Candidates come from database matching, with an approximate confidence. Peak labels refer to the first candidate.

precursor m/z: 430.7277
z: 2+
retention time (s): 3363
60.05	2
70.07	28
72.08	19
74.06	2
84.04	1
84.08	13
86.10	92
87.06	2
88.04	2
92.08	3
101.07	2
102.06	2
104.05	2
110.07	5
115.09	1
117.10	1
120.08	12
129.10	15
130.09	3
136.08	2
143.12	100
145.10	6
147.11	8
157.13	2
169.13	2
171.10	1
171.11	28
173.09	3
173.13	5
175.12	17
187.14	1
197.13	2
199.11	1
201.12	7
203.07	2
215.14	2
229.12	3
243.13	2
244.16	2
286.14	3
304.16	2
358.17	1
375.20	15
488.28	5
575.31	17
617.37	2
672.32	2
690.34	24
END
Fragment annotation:
175.12  y1 +R
304.16  y2 +E
375.20  y3 +A
488.28  y4 +L
575.31  y5 +S
690.34  y6 +D
171.11  b2 +GL
286.14  b3 +D
358.17  y3-NH3
672.32  y6-H2O
143.12  a2
173.13  internal SL-CO
201.12  internal SL
203.07  internal DS
229.12  internal LD
60.05  S immonium
84.04  E-H2O immonium
86.10  L/I immonium
88.04  D immonium
102.06  E immonium
Hits:
1. GLDSLAER 0.99
PTMs: none | Molecular formula: C35H61N11O14 | Explained intensity: 70% | Measured neutral mass: 859.441 Da

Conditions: Sample details: organism: marine phytoplankton community (marine metagenome); material: seawater particulate biomass on GFF filter; setting: coastal Antarctic surface ocean, shipboard incubation; treatment: iron + zinc. The digesting enzyme was trypsin. MS instrument: Orbitrap Fusion.